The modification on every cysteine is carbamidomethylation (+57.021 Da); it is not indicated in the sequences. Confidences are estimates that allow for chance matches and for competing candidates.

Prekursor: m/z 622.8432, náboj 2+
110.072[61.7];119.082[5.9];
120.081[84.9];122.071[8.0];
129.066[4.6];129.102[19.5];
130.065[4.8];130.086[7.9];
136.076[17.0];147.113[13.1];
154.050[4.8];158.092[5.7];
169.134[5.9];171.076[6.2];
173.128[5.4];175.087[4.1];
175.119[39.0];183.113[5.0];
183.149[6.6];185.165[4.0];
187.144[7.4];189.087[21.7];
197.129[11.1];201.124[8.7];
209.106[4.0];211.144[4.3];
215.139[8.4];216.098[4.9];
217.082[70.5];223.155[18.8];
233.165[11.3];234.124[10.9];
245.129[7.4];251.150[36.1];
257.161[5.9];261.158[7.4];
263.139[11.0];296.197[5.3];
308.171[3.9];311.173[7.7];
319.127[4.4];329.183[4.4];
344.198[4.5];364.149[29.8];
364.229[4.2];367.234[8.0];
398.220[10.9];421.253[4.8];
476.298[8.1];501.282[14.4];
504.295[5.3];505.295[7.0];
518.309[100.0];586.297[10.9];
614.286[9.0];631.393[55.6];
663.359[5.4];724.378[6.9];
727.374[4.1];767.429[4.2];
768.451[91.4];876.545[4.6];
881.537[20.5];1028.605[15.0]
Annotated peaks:
175.119,y1 +R
421.253,y3 +FV
518.309,y4 +P
631.393,y5 +L
768.451,y6 +H
881.537,y7 +L
1028.605,y8 +F
217.082,b2 +SE
364.149,b3 +F
727.374,b6 +LHL
158.092,y1-NH3
257.161,y2-NH3
501.282,y4-NH3
189.087,a2
183.149,int(LP-CO)
211.144,int(LP)
223.155,int(LH-CO)
233.165,int(FL-CO)
245.129,int(PF)
251.150,int(LH)
261.158,int(FL)
344.198,int(PFV)
398.220,int(FLH)
110.072,imm H
120.081,imm F
Possible sequences:
  SEFLHLPFVR - 99%
Mods: none
Formula: C60H89N15O14
Calculated monoisotopic mass: 1243.6713 Da
Mass error: +0.4 ppm
Intensity explained: 72%
Cleavages seen: 7 of 9
Observed mass: 1243.672 Da
Stretches of unproven order: S1-E2, F8-V9

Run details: Organisms in this study: Spodoptera frugiperda and Trichoplusia ni. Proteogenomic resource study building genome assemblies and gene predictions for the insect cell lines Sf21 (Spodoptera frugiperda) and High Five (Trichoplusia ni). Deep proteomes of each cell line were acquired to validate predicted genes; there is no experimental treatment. Sample details: strain: Sf21; material: cells; extract: tryptic peptides, high pH reversed-phase prefractionated; method: MaxQuant Andromeda peak list, HCD FTMS. Protein cleavage by trypsin. These are deconvoluted peaks, so an ion of higher charge, the precursor included, can appear at its 1+ m/z.